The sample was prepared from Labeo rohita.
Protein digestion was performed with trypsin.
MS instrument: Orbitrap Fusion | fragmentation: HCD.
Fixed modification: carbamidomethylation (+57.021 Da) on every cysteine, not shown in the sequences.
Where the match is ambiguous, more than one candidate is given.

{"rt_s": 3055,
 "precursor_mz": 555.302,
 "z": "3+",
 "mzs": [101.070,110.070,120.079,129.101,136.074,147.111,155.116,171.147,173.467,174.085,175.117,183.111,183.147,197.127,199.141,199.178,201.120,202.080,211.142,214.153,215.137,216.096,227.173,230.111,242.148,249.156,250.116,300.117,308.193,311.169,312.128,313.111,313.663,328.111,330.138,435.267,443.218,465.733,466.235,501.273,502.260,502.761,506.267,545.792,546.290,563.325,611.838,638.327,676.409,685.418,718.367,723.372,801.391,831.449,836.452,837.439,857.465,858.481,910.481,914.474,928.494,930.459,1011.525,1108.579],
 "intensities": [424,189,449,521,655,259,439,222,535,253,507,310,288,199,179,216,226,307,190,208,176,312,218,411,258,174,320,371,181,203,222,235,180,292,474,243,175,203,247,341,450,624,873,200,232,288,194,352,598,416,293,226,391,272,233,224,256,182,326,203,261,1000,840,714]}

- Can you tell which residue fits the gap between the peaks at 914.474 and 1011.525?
  The gap is 97.051, which matches proline (P), residue mass 97.053.

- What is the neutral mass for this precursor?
  1662.884 Da, found by subtracting 1.00728 from the m/z and multiplying the difference by 3.

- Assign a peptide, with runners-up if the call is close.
  NSQIIPPIYHTQPR [99%]

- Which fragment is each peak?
  175.117 = y1 +R; 501.273 = y4 +TQP; 638.327 = y5 +H; 801.391 = y6 +Y; 914.474 = y7 +I; 1011.525 = y8 +P; 506.267 = y8^2; 1108.579 = y9 +P; 202.080 = b2 +NS; 330.138 = b3 +Q; 443.218 = b4 +I; 545.792 = y9-H2O^2; 312.128 = b3-H2O; 313.111 = b3-NH3; 174.085 = a2; 308.193 = IPP internal; 101.070 = Imm-Q; 110.070 = Imm-H; 136.074 = Imm-Y; 546.290 = y9-H2O^2 iso1

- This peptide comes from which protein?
  ELAV-like protein 1 (H4Q32_004280, A0ABQ8MXZ7), residues 466 to 479 (other genes whose proteins hold it: 2).

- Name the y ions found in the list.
  y1, y4, y5, y6, y7, y8 and y9.

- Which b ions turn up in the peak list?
  b2, b3 and b4.